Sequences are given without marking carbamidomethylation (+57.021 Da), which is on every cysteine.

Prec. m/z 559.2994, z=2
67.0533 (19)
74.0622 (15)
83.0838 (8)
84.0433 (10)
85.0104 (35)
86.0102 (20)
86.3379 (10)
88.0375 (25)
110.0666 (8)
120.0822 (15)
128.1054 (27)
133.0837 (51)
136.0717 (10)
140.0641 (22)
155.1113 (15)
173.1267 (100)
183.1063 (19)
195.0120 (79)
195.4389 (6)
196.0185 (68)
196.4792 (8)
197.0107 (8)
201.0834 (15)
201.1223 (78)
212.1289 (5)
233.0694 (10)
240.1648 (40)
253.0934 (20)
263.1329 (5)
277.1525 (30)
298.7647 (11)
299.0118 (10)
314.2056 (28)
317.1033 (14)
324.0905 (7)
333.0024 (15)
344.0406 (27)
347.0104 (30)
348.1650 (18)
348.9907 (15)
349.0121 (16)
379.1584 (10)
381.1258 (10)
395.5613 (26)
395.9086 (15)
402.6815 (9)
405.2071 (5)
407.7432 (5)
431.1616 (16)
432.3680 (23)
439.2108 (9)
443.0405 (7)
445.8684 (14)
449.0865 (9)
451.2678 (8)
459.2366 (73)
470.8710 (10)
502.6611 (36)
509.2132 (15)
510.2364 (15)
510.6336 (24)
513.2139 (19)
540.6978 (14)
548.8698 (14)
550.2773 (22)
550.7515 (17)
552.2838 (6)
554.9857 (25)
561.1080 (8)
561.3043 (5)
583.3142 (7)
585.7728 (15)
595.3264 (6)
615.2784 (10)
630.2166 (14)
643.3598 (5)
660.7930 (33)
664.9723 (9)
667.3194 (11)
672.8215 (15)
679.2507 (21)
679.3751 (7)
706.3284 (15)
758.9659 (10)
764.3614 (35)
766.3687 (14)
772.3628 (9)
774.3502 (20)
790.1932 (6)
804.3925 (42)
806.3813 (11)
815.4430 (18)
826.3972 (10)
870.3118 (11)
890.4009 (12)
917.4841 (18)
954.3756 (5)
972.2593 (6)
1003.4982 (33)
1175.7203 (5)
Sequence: TVLHDLYEK, moderate, 80% / something else, very weak, 20%
Measured neutral mass: 1116.584 Da
Fragment assignments:
m/z 84.0433: immonium E-H2O
m/z 88.0375: immonium D
m/z 173.1267: a2
m/z 201.1223: b2
m/z 314.2056: b3
m/z 439.2108: y3
m/z 451.2678: b4
m/z 459.2366: y7++
m/z 667.3194: y5
m/z 679.3751: b6
m/z 804.3925: y6
m/z 917.4841: y7

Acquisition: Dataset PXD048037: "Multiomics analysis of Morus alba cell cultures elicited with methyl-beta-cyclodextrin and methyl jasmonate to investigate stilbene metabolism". The sample is from Morus alba. Peptides were produced with trypsin as the protease. The mass spectrometer used was 6550 iFunnel Q-TOF LC/MS, with CID as the fragmentation method.